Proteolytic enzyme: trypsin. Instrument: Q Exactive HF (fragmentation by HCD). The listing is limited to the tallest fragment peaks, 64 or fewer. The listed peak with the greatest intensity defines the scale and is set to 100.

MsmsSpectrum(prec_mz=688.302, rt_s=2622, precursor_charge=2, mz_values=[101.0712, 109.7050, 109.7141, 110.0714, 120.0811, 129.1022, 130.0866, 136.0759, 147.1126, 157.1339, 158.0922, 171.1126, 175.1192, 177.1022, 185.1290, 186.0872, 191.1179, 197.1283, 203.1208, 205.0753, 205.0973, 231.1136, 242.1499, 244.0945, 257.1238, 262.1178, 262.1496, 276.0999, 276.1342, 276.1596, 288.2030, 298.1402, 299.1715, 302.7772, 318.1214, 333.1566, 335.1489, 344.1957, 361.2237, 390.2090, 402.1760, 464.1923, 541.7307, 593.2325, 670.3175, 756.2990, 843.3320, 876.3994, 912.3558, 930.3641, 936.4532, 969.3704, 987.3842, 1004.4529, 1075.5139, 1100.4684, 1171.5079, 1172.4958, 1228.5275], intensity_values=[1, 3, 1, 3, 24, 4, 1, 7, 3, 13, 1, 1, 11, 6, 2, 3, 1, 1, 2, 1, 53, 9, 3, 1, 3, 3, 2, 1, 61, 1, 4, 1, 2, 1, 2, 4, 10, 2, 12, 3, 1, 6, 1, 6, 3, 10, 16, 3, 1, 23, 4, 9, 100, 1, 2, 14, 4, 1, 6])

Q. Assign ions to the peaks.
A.
120.0811,immonium F
136.0759,immonium Y
157.1339,internal-AI-CO
158.0922,y_1-NH3
171.1126,internal-IG
175.1192,y_1
177.1022,a_2
185.1290,internal-AI
205.0973,b_2
242.1499,internal-GAI
276.1342,b_3
299.1715,internal-GAIG
318.1214,y_2-NH3
335.1489,y_2
464.1923,y_3
541.7307,y_9-H2O++
593.2325,y_4
756.2990,y_5
843.3320,y_6
912.3558,y_7-H2O
930.3641,y_7
969.3704,y_8-H2O
987.3842,y_8
1100.4684,y_9
1171.5079,y_10
1228.5275,y_11

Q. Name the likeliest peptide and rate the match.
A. FGAIGSSYEEC[+57.0215]R
Reliability: 0.99

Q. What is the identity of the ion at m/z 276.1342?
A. m/z 276.1342: b_3, the first 3 residues (FGA), charge 1+.

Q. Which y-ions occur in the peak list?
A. y1, y2, y3, y4, y5, y6, y7, y8, y9, y10 and y11.

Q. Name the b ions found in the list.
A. b2 and b3.

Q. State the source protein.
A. Dipeptidyl peptidase 3 (DppIII, Q9VHR8), residues 555 to 566; it is shared, with other genes numbering 2.